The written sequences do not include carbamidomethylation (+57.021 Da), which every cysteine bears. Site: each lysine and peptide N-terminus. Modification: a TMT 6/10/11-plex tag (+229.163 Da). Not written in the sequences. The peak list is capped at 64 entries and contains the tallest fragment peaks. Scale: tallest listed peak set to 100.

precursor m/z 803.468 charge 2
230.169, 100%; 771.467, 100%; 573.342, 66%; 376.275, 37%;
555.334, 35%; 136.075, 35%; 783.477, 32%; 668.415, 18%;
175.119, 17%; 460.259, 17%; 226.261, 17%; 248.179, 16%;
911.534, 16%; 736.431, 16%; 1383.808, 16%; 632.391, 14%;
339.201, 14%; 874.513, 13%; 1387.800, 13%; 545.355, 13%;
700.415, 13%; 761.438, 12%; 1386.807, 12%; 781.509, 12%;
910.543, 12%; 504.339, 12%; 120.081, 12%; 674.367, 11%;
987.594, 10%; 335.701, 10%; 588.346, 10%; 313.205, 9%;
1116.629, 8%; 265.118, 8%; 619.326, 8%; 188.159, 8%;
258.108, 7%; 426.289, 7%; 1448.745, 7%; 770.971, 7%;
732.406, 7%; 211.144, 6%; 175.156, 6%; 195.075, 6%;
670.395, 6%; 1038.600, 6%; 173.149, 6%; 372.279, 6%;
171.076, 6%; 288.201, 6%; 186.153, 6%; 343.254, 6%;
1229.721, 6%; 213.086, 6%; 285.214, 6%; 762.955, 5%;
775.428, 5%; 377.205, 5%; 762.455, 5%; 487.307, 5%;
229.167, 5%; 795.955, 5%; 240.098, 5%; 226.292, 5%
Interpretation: M[Oxidation]LEILEQQK (probable, 90%)
Molecular formula: C65[13C]8H126N14[15N]2O21S | Monoisotopic mass: 1604.9213 Da | Matched intensity: 41% | Backbone bonds with an ion: 8 of 8 | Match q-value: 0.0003 | Protein: Uridine 5'-monophosphate synthase (UMPS, P11172) | Organism: Homo sapiens | Precursor neutral mass: 1604.921 Da | Order not shown by the fragments: none
Peaks accounted for:
230.169  intact tag
376.275  y1
377.205  b1
426.289  b2-CH4SO
487.307  y2-NH3
504.339  y2
619.326  b3
632.391  y3
668.415  b4-CH4SO
732.406  b4
761.438  y4
771.467  p-CH4SO^2
874.513  y5
910.543  b6-CH4SO
987.594  y6
1038.600  b7-CH4SO
1116.629  y7
1229.721  y8

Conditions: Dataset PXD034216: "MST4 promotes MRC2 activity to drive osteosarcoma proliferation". Source species: Homo sapiens. Experimental condition: strain: SaOS-2; material: osteosarcoma cells; tmt mix: MST4 overexpression and empty vector control, three replicates each. The proteins had been digested by trypsin. Recorded with HCD fragmentation (instrument: Orbitrap Fusion).